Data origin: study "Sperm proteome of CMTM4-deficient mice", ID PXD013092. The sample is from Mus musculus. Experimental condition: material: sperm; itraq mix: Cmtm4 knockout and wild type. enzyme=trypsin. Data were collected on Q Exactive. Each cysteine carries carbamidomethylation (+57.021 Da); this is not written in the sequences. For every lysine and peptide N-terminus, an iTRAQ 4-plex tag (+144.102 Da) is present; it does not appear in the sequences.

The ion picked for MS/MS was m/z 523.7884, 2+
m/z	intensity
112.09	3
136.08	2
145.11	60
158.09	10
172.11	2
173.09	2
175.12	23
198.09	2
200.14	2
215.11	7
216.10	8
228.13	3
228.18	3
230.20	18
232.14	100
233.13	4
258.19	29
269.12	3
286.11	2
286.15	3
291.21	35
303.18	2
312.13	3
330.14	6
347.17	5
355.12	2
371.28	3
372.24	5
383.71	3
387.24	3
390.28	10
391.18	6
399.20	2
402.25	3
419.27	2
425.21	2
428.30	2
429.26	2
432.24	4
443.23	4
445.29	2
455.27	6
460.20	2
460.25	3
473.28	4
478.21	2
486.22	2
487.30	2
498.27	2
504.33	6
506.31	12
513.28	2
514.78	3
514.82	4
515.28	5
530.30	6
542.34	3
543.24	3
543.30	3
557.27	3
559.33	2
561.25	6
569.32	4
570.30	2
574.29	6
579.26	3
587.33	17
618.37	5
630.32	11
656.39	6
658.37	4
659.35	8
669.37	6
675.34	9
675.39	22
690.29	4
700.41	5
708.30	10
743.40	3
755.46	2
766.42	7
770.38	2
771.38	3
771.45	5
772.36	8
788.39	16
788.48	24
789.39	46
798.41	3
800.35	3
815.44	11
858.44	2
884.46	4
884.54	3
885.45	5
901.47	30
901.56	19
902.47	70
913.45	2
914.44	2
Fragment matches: 112.09 (R-NH3 immonium) | 145.11 (whole tag) | 158.09 (y1-NH3) | 175.12 (y1) | 198.09 (int NT-H2O) | 200.14 (int NI-CO) | 215.11 (y2-NH3) | 216.10 (int NT) | 228.13 (int NI) | 230.20 (a1) | 232.14 (y2) | 258.19 (b1) | 330.14 (y3-NH3) | 347.17 (y3) | 372.24 (b2) | 443.23 (y4-NH3) | 445.29 (a3) | 455.27 (b3-H2O) | 460.25 (y4) | 473.28 (b3) | 514.78 (precursor-H2O^2) | 515.28 (precursor-NH3^2) | 557.27 (y5-NH3) | 559.33 (a4) | 569.32 (b4-H2O) | 570.30 (b4-NH3) | 574.29 (y5) | 587.33 (b4) | 675.34 (y6) | 700.41 (b5) | 771.38 (y7-H2O) | 772.36 (y7-NH3) | 789.39 (y7) | 798.41 (b6-NH3) | 815.44 (b6)
Sequence: LNTNIDGR
Reliability: 99%
Other possibilities: -
Formula: C40[13C]3H75N14[15N]O15
Calculated mass: 1045.5638 Da
Precursor mass error: -1.5 ppm
Matched intensity: 49%
Backbone bonds with an ion: 7 of 7
Observed mass: 1045.562 Da
Residues the ladder does not order: none